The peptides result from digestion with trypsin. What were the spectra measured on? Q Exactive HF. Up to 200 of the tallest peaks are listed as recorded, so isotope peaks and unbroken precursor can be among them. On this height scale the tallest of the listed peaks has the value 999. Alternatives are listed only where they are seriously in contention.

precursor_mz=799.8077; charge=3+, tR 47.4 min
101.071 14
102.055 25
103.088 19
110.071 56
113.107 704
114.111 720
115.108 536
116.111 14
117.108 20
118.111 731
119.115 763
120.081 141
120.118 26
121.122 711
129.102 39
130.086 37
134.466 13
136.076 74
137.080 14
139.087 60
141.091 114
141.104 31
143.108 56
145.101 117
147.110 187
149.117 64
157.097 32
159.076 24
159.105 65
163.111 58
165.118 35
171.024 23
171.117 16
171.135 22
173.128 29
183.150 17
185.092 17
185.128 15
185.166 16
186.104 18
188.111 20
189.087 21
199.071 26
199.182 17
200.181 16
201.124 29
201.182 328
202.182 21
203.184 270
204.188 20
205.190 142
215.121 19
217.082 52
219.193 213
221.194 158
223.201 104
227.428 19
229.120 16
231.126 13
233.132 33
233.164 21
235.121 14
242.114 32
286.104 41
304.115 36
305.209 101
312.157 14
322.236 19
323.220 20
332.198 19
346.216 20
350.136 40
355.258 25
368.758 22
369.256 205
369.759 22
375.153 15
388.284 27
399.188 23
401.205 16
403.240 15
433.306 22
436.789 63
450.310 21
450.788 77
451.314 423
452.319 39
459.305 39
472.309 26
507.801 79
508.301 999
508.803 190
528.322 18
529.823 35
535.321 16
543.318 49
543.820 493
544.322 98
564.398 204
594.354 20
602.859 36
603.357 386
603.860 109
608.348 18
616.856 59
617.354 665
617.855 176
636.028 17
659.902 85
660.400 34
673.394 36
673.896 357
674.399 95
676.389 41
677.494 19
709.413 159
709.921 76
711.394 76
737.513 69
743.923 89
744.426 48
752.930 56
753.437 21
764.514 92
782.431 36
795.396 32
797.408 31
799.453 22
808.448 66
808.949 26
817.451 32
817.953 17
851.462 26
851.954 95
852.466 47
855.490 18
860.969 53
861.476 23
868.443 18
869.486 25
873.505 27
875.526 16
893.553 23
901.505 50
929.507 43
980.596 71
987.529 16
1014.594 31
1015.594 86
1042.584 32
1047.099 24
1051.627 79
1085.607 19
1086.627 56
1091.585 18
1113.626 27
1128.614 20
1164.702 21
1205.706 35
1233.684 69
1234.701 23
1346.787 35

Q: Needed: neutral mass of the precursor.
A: Using (m/z − 1.00728) × 3, the mass is 2396.401 Da.

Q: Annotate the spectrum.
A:
mz,ion
451.314,y_1+ +K[+304.2054]
564.398,y_2+ +I
764.514,y_4+ +SL
893.553,y_5+ +E
980.596,y_6+ +S
1051.627,y_7+ +A
1164.702,y_8+ +L
737.513,b_1+ +[+304.2054]-K[+304.2054]
369.256,b_1++
450.788,b_2++ +Y
1015.594,b_3+ +D
508.301,b_3++
1086.627,b_4+ +A
543.820,b_4++
617.354,b_5++ +F
1346.787,b_6+ +L
673.896,b_6++
709.413,b_7++ +A
752.930,b_8++ +S
817.451,b_9++ +E
860.969,b_10++ +S
433.306,y_1-H2O+
608.348,b_5-H2O++
743.923,b_8-H2O++
808.448,b_9-H2O++
851.954,b_10-H2O++
159.076,internal AS
173.128,internal SL-CO
185.128,internal LA
189.087,internal SE-CO
199.071,internal SE-H2O
201.124,internal SL
217.082,internal SE
332.198,internal AFL
102.055,immonium E
136.076,immonium Y
305.209,tag ion
113.107,reporter ion
114.111,reporter ion
115.108,reporter ion
116.111,reporter ion
117.108,reporter ion
118.111,reporter ion
119.115,reporter ion
120.118,reporter ion
121.122,reporter ion
137.080,immonium Y isotope
369.759,b_1++ isotope
452.319,y_1+ isotope
508.803,b_3++ isotope
544.322,b_4++ isotope
617.855,b_5++ isotope
674.399,b_6++ isotope
709.921,b_7++ isotope
744.426,b_8-H2O++ isotope
753.437,b_8++ isotope
808.949,b_9-H2O++ isotope
817.953,b_9++ isotope
861.476,b_10++ isotope

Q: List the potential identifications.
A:
1) [+304.2054]-K[+304.2054]YDAFLASESLIK[+304.2054], 99%

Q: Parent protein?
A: Ribosomal protein (A0A8C2PBL9), residues 105 to 117 (other genes whose proteins hold it: 15).

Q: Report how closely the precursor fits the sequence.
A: From the calculated m/z, 799.8101, an error of -2.9 ppm follows.